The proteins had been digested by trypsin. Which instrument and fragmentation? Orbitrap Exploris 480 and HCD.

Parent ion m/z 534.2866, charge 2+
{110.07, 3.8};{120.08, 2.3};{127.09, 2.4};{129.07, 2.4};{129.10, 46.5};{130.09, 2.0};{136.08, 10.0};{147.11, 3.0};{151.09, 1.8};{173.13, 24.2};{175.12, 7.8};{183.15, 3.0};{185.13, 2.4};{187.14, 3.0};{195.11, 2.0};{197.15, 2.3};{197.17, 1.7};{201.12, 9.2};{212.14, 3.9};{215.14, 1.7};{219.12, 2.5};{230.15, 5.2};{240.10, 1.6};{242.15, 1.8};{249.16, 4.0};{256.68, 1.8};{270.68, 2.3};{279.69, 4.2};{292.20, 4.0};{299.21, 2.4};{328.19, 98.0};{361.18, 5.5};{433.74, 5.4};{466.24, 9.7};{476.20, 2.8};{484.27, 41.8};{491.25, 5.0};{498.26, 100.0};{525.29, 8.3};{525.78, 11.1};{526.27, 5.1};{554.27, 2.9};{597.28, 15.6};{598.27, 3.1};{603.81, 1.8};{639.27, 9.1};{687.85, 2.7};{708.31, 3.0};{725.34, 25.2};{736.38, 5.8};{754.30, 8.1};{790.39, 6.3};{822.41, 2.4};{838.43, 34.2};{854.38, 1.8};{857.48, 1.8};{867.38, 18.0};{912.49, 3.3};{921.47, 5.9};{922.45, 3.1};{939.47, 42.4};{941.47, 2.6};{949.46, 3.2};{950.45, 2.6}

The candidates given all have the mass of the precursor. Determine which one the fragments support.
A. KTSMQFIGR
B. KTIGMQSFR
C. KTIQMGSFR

Candidate C. Compare the matched b and y ions: 4 for A, 5 for B and 7 for C.

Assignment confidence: confident, 99%
Matched peaks: y8 = 939.47, y7 = 838.43, y6 = 725.34, y5 = 597.28, precursor-NH3++ = 525.78, y4 = 466.24, precursor-H2O++ = 525.29, y1 = 175.12, y8-H2O = 921.47, b2 = 230.15, b2-H2O = 212.14, y8-NH3 = 922.45, y6-NH3 = 708.31, F immonium = 120.08